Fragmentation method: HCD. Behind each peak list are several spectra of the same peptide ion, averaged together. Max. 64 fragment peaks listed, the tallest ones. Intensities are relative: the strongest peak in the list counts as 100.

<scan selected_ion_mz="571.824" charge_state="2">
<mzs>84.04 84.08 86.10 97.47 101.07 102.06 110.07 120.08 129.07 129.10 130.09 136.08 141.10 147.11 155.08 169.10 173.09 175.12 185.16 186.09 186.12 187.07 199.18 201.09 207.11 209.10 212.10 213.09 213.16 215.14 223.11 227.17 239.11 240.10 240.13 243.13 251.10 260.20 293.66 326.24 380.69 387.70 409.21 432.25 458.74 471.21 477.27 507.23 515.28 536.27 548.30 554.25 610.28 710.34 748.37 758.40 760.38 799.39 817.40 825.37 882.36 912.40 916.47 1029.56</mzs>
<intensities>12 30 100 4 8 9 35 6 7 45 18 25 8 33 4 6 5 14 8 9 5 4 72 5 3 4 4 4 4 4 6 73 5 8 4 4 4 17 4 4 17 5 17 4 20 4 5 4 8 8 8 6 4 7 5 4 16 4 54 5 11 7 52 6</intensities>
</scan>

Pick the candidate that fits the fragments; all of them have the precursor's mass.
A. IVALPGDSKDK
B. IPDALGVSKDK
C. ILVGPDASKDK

Option C.

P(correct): 0.99
Annotation: 84.08: Imm-K-NH3 | 86.10: Imm-L/I | 129.10: y1-H2O | 130.09: y1-NH3 | 147.11: y1 | 155.08: internal GP | 185.16: internal LV-CO | 187.07: internal DA | 199.18: a2 | 213.09: internal PD | 213.16: internal LV | 227.17: b2 | 326.24: b3 | 380.69: y7++ | 409.21: y8++ | 432.25: b9-H2O++ | 458.74: y9++ | 477.27: y4 | 515.28: y10++ | 548.30: y5 | 760.38: y7 | 799.39: y8-H2O | 817.40: y8 | 916.47: y9 | 1029.56: y10